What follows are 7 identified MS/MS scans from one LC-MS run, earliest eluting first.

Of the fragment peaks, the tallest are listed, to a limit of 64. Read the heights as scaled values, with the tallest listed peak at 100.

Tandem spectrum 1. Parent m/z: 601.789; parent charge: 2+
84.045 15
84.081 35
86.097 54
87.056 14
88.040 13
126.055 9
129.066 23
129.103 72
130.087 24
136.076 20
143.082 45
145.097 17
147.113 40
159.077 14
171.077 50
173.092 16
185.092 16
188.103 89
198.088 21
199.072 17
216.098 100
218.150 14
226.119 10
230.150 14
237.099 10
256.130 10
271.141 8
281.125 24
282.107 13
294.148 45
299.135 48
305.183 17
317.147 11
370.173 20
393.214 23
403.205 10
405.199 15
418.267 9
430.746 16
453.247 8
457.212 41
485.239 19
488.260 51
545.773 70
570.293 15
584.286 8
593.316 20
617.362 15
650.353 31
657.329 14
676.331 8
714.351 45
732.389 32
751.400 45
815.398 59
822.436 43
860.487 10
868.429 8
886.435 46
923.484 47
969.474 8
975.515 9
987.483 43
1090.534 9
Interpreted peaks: 147.11 [y1 +K]; 294.15 [y2 +M[Oxidation]]; 457.21 [y3 +Y]; 570.29 [y4 +L]; 657.33 [y5 +S]; 714.35 [y6 +G]; 815.40 [y7 +T]; 886.44 [y8 +A]; 987.48 [y9 +T]; 216.10 [b2 +NT]; 317.15 [b3 +T]; 129.10 [y1-H2O]; 130.09 [y1-NH3]; 230.15 [y2-CH4SO]; 393.21 [y3-CH4SO]; 650.35 [y6-CH4SO]; 751.40 [y7-CH4SO]; 822.44 [y8-CH4SO]; 868.43 [y8-H2O]; 923.48 [y9-CH4SO]; 969.47 [y9-H2O]; 485.24 [y9-H2O 2+]; 198.09 [b2-H2O]; 199.07 [b2-NH3]; 299.14 [b3-H2O]; 370.17 [b4-H2O]; 87.06 [a1]; 188.10 [a2]; 145.10 [int TA-CO]; 159.08 [int TG]; 173.09 [int TA]; 84.08 [imm. K-NH3]; 86.10 [imm. L/I]; 136.08 [imm. Y]
Suggested sequence: NTTATGSLYM[Oxidation]K (0.99)
Share of listed intensity explained: 67%; Organism: Segatella baroniae; Precursor neutral mass: 1201.563 Da

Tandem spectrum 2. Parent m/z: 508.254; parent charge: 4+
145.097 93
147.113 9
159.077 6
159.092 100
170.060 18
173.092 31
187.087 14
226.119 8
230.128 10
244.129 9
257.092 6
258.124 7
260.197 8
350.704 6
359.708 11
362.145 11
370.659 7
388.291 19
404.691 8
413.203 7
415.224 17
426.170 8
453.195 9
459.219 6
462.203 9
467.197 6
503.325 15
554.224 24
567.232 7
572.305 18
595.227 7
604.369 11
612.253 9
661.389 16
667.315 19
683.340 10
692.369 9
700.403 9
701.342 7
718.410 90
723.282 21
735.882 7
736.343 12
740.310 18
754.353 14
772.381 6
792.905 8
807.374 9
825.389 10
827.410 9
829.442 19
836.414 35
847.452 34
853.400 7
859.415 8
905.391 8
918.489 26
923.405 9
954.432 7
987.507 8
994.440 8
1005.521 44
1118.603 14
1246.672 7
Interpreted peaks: 147.11 [y1 +K]; 260.20 [y2 +I]; 388.29 [y3 +K]; 503.33 [y4 +D]; 604.37 [y5 +T]; 661.39 [y6 +G]; 718.41 [y7 +G]; 359.71 [y7 2+]; 847.45 [y8 +E]; 918.49 [y9 +A]; 1005.52 [y10 +S]; 1118.60 [y11 +I]; 1246.67 [y12 +Q]; 692.37 [y13 2+ +H]; 735.88 [y14 2+ +S]; 792.91 [y15 2+ +N]; 836.41 [y16 2+ +S]; 173.09 [b2 +TA]; 700.40 [y7-H2O]; 350.70 [y7-H2O 2+]; 829.44 [y8-H2O]; 415.22 [y8-H2O 2+]; 987.51 [y10-H2O]; 827.41 [y16-H2O 2+]; 145.10 [a2]; 159.08 [int SA]; 230.13 [int AW-CO]; 244.13 [int DK]; 258.12 [int AW]; 426.17 [int SNSH]; 467.20 [int NSHQ]; 159.09 [imm. W]
Suggested sequence: TAWSNSHQISAEGGTDKIK (0.99)
Share of listed intensity explained: 67%; Organism: Segatella baroniae; Precursor neutral mass: 2028.987 Da

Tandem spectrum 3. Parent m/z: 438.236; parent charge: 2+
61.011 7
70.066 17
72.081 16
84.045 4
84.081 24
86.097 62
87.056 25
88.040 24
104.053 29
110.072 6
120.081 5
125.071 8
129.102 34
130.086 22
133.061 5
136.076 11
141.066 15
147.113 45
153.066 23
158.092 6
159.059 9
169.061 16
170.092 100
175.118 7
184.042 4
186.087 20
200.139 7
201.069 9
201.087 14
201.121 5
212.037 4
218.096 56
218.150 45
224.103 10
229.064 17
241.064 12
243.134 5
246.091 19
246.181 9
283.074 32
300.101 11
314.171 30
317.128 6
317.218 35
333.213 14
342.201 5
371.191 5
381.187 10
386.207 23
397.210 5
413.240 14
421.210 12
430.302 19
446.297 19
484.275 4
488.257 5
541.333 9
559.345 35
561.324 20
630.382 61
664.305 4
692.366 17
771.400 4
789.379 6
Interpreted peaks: 147.11 [y1 +K]; 218.15 [y2 +A]; 317.22 [y3 +V]; 430.30 [y4 +I]; 559.35 [y5 +E]; 630.38 [y6 +A]; 246.09 [b2 +NM]; 317.13 [b3 +A]; 129.10 [y1-H2O]; 130.09 [y1-NH3]; 200.14 [y2-H2O]; 201.12 [y2-NH3]; 541.33 [y5-H2O]; 229.06 [b2-NH3]; 300.10 [b3-NH3]; 87.06 [a1]; 218.10 [a2]; 201.09 [int AE]; 243.13 [int EI]; 314.17 [int AEI]; 342.20 [int EIV]; 413.24 [int AEIV]; 72.08 [imm. V]; 84.05 [imm. E-H2O]; 84.08 [imm. K-NH3]; 86.10 [imm. L/I]; 104.05 [imm. M]
Suggested sequence: NMAEIVAK (0.99)
Share of listed intensity explained: 56%; Organism: Segatella baroniae; Precursor neutral mass: 874.457 Da
Apparently also in the isolation window: ANMDLSVK (2+), giving 186.09 [b2]; 246.18 [y2]; 333.21 [y3]; 446.30 [y4]; 561.32 [y5]; 692.37 [y6]

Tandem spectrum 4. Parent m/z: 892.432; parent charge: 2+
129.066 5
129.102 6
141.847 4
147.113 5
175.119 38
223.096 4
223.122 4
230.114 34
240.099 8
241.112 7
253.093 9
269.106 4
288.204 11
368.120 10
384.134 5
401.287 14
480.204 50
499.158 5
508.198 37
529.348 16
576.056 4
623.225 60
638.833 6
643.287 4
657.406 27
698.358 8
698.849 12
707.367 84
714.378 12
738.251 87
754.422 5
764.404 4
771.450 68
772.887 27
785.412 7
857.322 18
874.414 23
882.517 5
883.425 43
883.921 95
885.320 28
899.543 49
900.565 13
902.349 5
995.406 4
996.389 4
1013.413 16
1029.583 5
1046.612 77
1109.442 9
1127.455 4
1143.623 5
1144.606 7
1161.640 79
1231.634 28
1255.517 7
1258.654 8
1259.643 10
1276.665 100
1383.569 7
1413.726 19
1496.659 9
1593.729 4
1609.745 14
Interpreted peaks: 175.12 [y1 +R]; 288.20 [y2 +I]; 401.29 [y3 +L]; 529.35 [y4 +Q]; 657.41 [y5 +Q]; 771.45 [y6 +N]; 899.54 [y7 +K]; 1046.61 [y8 +F]; 1161.64 [y9 +D]; 1276.67 [y10 +D]; 638.83 [y10 2+]; 1413.73 [y11 +H]; 707.37 [y11 2+]; 772.89 [y12 2+ +M]; 240.10 [b2 +[Gln->pyro-Glu]-QQ]; 508.20 [b4 +MH]; 623.23 [b5 +D]; 738.25 [b6 +D]; 885.32 [b7 +F]; 1013.41 [b8 +K]; 1127.46 [b9 +N]; 1255.52 [b10 +Q]; 1383.57 [b11 +Q]; 1496.66 [b12 +L]; 1609.75 [b13 +I]; 754.42 [y6-NH3]; 882.52 [y7-NH3]; 1029.58 [y8-NH3]; 1143.62 [y9-H2O]; 1144.61 [y9-NH3]; 1258.65 [y10-H2O]; 1259.64 [y10-NH3]; 698.36 [y11-H2O 2+]; 698.85 [y11-NH3 2+]; 995.41 [b8-H2O]; 996.39 [b8-NH3]; 1109.44 [b9-H2O]; 480.20 [a4]; 857.32 [a7]; 883.43 [precursor-H2O 2+]; 883.92 [precursor-NH3 2+]; 241.11 [int MH-CO]; 253.09 [int HD]; 269.11 [int MH]; 368.12 [int HDD]; 384.13 [int MHD]; 499.16 [int MHDD]
Suggested sequence: [Gln->pyro-Glu]-QQMHDDFKNQQLIR (0.99)
Share of listed intensity explained: 88%; Organism: Segatella baroniae; Precursor neutral mass: 1782.849 Da

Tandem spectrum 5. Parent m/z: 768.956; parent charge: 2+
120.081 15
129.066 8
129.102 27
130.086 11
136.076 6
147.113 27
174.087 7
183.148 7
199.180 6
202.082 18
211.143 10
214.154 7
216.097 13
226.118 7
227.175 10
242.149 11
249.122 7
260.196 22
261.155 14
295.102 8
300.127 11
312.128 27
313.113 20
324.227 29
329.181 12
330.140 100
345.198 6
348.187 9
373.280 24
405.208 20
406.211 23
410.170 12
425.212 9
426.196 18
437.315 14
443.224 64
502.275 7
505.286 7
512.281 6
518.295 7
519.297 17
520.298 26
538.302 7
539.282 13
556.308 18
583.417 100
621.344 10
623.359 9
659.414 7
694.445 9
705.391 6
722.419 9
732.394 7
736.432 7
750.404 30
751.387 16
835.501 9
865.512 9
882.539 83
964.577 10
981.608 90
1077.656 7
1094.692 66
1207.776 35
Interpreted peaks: 147.11 [y1 +K]; 260.20 [y2 +I]; 373.28 [y3 +L]; 583.42 [y5 +PI]; 882.54 [y8 +NGQ]; 981.61 [y9 +V]; 1094.69 [y10 +L]; 1207.78 [y11 +L]; 202.08 [b2 +NS]; 330.14 [b3 +Q]; 443.22 [b4 +L]; 556.31 [b5 +L]; 129.10 [y1-H2O]; 130.09 [y1-NH3]; 694.45 [y6-NH3]; 865.51 [y8-NH3]; 964.58 [y9-NH3]; 1077.66 [y10-NH3]; 312.13 [b3-H2O]; 313.11 [b3-NH3]; 425.21 [b4-H2O]; 426.20 [b4-NH3]; 538.30 [b5-H2O]; 539.28 [b5-NH3]; 174.09 [a2]; 183.15 [int PI-CO]; 199.18 [int LL-CO]; 211.14 [int PI]; 214.15 [int QL-CO]; 216.10 [int SQ]; 226.12 [int QP]; 227.18 [int LL]; 242.15 [int QL]; 300.13 [int NGQ]; 324.23 [int PIL]; 329.18 [int SQL]; 437.32 [int PILI]
Suggested sequence: NSQLLVNGQPILIK (0.99)
Share of listed intensity explained: 76%; Organism: Segatella baroniae; Precursor neutral mass: 1535.897 Da

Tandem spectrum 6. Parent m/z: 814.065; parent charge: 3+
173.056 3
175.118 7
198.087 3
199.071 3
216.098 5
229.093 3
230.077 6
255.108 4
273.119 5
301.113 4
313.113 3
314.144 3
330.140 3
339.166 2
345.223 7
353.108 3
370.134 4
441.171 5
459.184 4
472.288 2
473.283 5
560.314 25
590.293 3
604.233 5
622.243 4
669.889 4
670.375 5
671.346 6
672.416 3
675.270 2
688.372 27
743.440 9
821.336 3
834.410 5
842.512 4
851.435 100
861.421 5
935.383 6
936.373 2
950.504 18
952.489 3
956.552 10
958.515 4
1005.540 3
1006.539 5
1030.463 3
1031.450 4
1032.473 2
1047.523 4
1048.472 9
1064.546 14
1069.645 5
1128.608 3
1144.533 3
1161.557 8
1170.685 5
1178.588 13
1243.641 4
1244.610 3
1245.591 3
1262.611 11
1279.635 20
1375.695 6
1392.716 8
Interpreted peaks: 175.12 [y1 +R]; 345.22 [y3 +GI]; 473.28 [y4 +Q]; 560.31 [y5 +S]; 688.37 [y6 +Q]; 851.44 [y7 +Y]; 950.50 [y8 +V]; 1064.55 [y9 +N]; 1178.59 [y10 +N]; 1279.64 [y11 +T]; 1392.72 [y12 +L]; 173.06 [b2 +GD]; 230.08 [b3 +G]; 301.11 [b4 +A]; 459.18 [b6 +SA]; 622.24 [b7 +Y]; 821.34 [b9 +AQ]; 935.38 [b10 +N]; 1048.47 [b11 +L]; 1161.56 [b12 +L]; 671.35 [y6-NH3]; 834.41 [y7-NH3]; 1047.52 [y9-NH3]; 1375.70 [y12-NH3]; 370.13 [b5-H2O]; 441.17 [b6-H2O]; 604.23 [b7-H2O]; 675.27 [b8-H2O]; 1030.46 [b11-H2O]; 1031.45 [b11-NH3]; 1144.53 [b12-NH3]; 273.12 [a4]; 198.09 [int TN-H2O]; 216.10 [int TN]; 229.09 [int NN]; 314.14 [int AQN]; 330.14 [int TNN]
Suggested sequence: GDGASAYAQNLLTNNVYQSQGIR (0.99)
Share of listed intensity explained: 76%; Organism: Segatella baroniae; Precursor neutral mass: 2439.173 Da

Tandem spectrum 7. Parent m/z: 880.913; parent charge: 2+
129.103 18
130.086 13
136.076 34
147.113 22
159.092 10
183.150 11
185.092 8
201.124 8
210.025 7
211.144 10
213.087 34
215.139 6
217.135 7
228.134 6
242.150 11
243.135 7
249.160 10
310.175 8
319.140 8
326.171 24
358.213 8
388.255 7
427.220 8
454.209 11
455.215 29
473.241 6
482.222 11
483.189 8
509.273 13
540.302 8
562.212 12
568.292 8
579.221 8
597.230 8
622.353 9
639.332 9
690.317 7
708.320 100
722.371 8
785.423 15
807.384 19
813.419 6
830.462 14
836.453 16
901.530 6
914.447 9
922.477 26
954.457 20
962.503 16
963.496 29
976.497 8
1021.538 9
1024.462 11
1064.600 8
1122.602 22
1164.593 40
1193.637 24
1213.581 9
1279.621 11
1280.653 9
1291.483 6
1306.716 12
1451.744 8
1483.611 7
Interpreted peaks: 147.11 [y1 +K]; 482.22 [y4 +GYD]; 708.32 [y6 +PE]; 807.38 [y7 +V]; 954.46 [y8 +F]; 1164.59 [y10 +PI]; 319.14 [b4]; 597.23 [b6 +YD]; 129.10 [y1-H2O]; 130.09 [y1-NH3]; 579.22 [b6-H2O]; 326.17 [int DPI]; 358.21 [int PIF]; 473.24 [int DPIF]; 483.19 [int FGYD]; 562.21 [int PEGYD]; 136.08 [imm. Y]
Suggested sequence: GGFGYDPIFVPEGYDK (0.90)
Share of listed intensity explained: 40%; Organism: Segatella baroniae; Precursor neutral mass: 1759.811 Da

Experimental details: The sample comes from Segatella baroniae B14. Prevotella bryantii B14 was grown anaerobically with or without monensin (ethanol vehicle control) and sampled over 72 h for label-free proteomics. The design compares monensin-treated and control cultures across time points, with triplicate cultures. Experimental condition: strain: B14; material: cells; medium: M2-B. Peptides were produced with trypsin as the protease. Tandem mass spectra were obtained on Q Exactive HF by means of HCD fragmentation.